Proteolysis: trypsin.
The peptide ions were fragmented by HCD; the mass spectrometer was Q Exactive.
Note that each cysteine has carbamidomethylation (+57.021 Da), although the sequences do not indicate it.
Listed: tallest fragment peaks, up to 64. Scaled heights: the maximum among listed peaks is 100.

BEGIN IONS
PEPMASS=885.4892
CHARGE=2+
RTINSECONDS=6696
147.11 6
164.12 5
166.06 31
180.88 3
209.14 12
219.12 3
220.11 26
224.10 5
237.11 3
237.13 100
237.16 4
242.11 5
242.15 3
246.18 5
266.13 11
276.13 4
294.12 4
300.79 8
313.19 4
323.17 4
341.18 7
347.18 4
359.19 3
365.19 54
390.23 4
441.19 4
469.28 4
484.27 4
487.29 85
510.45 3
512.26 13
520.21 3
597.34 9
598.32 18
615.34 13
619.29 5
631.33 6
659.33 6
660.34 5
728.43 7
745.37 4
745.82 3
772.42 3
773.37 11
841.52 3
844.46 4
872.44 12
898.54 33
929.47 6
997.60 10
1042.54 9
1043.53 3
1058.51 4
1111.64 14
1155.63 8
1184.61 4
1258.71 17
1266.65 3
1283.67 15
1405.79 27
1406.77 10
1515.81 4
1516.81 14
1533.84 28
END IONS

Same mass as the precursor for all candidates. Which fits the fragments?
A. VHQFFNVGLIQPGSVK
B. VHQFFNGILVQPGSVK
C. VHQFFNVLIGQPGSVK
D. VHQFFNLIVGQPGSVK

Best fit: A

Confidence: 0.99
Annotated peaks: y1 (147.11), y2 (246.18), y4 (390.23), y5 (487.29), y6 (615.34), y7 (728.43), y8 (841.52), y9 (898.54), y10 (997.60), y11 (1111.64), y12 (1258.71), y13 (1405.79), y14 (1533.84), b2 (237.13), b3 (365.19), b4 (512.26), b5 (659.33), b6 (773.37), b7 (872.44), b8 (929.47), b9 (1042.54), b10 (1155.63), b11 (1283.67), y5-H2O (469.28), y6-H2O (597.34), y6-NH3 (598.32), y14-H2O (1515.81), y14-NH3 (1516.81), b2-H2O (219.12), b3-H2O (347.18), b11-NH3 (1266.65), a2 (209.14), a4 (484.27), a5 (631.33), a6 (745.37), PGS-H2O internal (224.10), PGS internal (242.11), IQ internal (242.15), HQ internal (266.13), QF internal (276.13), PGSV internal (341.18)